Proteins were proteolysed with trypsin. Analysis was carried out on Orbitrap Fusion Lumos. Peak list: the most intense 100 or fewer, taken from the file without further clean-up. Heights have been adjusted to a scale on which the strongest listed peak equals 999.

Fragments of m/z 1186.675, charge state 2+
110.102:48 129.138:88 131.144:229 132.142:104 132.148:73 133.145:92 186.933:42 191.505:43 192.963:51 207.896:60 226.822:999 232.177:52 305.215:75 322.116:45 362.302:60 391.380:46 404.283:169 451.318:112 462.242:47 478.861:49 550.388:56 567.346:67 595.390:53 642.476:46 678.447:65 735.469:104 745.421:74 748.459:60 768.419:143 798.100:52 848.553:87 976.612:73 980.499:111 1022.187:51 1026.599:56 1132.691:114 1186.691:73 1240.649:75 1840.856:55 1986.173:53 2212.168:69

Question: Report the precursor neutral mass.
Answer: 2371.335 Da [(m/z − 1.00728) × 2].

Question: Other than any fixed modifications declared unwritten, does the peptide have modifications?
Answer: Yes, it bears a TMTpro tag on the N-terminus and a TMTpro tag on K17.

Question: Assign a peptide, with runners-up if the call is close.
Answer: [+304.2071]-VYSNPDFIGVQLGGAVK[+304.2071] - 99%

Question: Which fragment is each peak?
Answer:
- tag reporter, 129.138
- tag reporter, 131.144
- tag reporter, 132.142
- tag reporter, 132.148
- tag reporter, 133.145
- cleaved tag, 305.215
- b1, 404.283
- y1, 451.318
- y2, 550.388
- b2, 567.346
- y4, 678.447
- y5, 735.469
- b4, 768.419
- y6, 848.553
- y7, 976.612
- b6, 980.499
- y9, 1132.691
- b8, 1240.649

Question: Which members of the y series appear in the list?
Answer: y1, y2, y4, y5, y6, y7 and y9.

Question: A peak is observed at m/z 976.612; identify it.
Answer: m/z 976.612: y7, the last 7 residues (QLGGAVK), charge 1+.

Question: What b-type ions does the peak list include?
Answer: b1, b2, b4, b6 and b8.

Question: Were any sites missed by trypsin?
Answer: It has none.